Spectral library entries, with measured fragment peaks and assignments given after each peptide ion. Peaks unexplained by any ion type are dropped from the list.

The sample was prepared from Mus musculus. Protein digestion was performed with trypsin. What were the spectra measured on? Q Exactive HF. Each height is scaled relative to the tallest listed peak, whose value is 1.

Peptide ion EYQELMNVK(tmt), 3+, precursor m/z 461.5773
136.076:0.45 [Imm-Y]
230.170:0.56 [whole tag]
265.118:0.17 [a2]
275.102:0.17 [b2-H2O]
293.113:0.12 [b2]
376.275:1.00 [y1]
403.161:0.28 [b3-H2O]
421.172:0.07 [b3]
475.344:0.18 [y2]
532.204:0.07 [b4-H2O]
572.361:0.17 [y3-NH3]
589.387:0.13 [y3]
Est. probability: 0.99